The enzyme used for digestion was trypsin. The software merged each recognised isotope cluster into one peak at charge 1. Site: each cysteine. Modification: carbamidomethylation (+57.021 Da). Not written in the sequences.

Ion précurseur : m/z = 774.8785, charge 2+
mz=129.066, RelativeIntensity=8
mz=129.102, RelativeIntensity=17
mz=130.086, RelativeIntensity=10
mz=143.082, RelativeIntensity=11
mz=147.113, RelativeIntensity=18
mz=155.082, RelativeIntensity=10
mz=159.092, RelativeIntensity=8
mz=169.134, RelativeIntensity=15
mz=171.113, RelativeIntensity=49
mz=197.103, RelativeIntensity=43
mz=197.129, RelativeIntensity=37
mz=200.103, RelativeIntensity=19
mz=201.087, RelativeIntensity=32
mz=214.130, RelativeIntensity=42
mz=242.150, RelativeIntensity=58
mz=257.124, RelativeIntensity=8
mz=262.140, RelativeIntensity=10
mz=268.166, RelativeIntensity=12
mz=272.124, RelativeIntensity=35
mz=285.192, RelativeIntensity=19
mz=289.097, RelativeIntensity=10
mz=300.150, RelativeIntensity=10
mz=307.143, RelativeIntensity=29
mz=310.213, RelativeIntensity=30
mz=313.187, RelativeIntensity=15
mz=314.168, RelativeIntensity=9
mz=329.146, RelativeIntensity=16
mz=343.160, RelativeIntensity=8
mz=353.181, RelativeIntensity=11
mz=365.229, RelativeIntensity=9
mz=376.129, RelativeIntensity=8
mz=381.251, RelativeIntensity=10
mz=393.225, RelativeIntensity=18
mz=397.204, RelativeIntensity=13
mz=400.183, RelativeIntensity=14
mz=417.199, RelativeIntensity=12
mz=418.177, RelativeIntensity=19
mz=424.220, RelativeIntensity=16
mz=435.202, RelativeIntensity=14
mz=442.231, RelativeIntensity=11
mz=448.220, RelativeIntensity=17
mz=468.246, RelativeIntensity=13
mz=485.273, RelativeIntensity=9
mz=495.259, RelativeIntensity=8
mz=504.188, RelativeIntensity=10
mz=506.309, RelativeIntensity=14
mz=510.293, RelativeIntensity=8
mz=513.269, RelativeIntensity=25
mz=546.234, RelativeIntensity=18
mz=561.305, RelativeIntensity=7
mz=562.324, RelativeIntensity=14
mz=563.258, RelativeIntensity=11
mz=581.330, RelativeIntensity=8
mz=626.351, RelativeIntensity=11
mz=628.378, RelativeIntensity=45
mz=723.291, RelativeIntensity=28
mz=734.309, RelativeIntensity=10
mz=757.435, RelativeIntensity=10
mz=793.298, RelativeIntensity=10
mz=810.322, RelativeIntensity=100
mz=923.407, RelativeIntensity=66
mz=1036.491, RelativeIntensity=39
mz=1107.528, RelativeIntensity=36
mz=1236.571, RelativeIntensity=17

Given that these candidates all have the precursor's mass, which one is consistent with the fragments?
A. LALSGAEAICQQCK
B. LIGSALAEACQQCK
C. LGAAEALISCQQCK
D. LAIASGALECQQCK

C; LGAAEALISCQQCK. Matched fragment ions of the b and y series: 5 for A, 5 for B, 16 for C and 5 for D.

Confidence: near certain
Ions assigned: 129.066 = int GA, 129.102 = y1-H2O, 130.086 = y1-NH3, 143.082 = int AA, 147.113 = y1, 171.113 = b2, 200.103 = int GAA, 201.087 = int AE, 242.150 = b3, 257.124 = int QQ, 272.124 = int AAE, 285.192 = a4, 289.097 = int CQ, 307.143 = y2, 313.187 = b4, 329.146 = int GAAE, 343.160 = int AAEA, 376.129 = int SCQ, 418.177 = y3-NH3, 424.220 = b5-H2O, 435.202 = y3, 442.231 = b5, 485.273 = a6, 495.259 = b6-H2O, 504.188 = int SCQQ, 513.269 = b6, 546.234 = y4-NH3, 563.258 = y4, 626.351 = b7, 723.291 = y5, 793.298 = y6-NH3, 810.322 = y6, 923.407 = y7, 1036.491 = y8, 1107.528 = y9, 1236.571 = y10